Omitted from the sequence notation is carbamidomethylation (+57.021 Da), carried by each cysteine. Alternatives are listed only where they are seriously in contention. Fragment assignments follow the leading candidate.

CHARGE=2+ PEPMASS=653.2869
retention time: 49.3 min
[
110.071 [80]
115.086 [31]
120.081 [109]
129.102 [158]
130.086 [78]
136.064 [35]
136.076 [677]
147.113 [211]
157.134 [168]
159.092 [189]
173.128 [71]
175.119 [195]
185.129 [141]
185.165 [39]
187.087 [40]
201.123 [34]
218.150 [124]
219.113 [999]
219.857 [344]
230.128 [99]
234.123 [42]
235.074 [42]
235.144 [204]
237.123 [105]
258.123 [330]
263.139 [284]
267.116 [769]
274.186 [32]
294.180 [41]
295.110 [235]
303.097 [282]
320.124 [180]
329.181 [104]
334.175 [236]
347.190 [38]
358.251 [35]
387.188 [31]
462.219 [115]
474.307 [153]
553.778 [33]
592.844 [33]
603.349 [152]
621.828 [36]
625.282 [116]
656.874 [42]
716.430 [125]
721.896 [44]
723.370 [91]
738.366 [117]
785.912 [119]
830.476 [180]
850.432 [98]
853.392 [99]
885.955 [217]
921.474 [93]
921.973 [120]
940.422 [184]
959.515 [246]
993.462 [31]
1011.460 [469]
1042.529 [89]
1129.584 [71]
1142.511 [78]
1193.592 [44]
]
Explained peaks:
147.113 → y1 +K
218.150 → y2 +A
347.190 → y3 +E
462.219 → y4 +D
625.282 → y5 +Y
738.366 → y6 +L
853.392 → y7 +D
940.422 → y8 +S
1011.460 → y9 +A
1142.511 → y10 +M
295.110 → b2 +YM
129.102 → y1-H2O
130.086 → y1-NH3
201.123 → y2-NH3
329.181 → y3-H2O
993.462 → y9-H2O
267.116 → a2
387.188 → internal ASDL
136.076 → imm Y
Sequences that fit: {"YMASDLYDEAK": "confident"}
Calculated mass: 1304.5595 Da
Bond coverage: 10 of 10
Protein: MICOS complex subunit (Mic26-27, Q9VEY5)
Location: 208-218
Measured neutral mass: 1304.559 Da
Stretches of unproven order: none
Likely interfering peptide: ISM(ox)ENLETVVR, 2+, precursor 653.84. Ions: y1 175.119, y2 274.186, y4 474.307, y5 603.349, y6 716.430, y7 830.476, y8 959.515

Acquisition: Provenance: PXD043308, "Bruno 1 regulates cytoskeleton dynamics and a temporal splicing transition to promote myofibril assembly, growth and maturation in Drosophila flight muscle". organism=Drosophila melanogaster. Proteolysis: trypsin. The instrument in this experiment was Q Exactive HF; ions were fragmented by HCD.